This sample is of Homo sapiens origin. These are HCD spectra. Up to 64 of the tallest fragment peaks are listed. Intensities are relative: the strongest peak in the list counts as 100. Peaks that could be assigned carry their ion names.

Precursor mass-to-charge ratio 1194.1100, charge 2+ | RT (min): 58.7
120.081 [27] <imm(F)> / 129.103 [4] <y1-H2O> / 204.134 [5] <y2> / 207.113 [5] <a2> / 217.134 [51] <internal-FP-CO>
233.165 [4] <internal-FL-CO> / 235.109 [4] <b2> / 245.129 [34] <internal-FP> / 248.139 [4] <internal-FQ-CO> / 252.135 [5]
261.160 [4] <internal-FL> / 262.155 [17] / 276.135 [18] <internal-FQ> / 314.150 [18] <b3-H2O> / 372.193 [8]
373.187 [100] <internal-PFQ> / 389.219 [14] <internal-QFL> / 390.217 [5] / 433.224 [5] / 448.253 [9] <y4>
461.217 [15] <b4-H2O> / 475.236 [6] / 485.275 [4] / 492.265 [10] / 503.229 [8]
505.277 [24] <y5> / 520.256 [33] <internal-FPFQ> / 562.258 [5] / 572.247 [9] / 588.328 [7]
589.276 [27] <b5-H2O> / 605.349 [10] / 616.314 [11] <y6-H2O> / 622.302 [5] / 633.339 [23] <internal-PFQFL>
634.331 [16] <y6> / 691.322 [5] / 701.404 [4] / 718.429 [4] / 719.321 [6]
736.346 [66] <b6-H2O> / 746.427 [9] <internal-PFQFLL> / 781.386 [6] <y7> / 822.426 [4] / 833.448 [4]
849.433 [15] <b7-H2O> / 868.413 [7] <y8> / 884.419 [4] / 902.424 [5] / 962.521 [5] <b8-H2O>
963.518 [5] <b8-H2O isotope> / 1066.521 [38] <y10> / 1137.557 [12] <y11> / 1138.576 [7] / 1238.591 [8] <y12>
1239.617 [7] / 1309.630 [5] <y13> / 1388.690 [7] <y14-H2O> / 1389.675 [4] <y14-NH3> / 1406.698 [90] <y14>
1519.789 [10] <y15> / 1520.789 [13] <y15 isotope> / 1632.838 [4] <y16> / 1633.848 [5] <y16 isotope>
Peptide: SFPFQFLLPATAPTSFEGPFGK with an M+1 precursor, fairly confident, 90%
Theoretical neutral mass: 2385.2045 Da
Share of listed intensity explained: 83%
Residues whose order the peaks leave open: S1-F2, P3-F6, P13-T14, P19-F20, G21-K22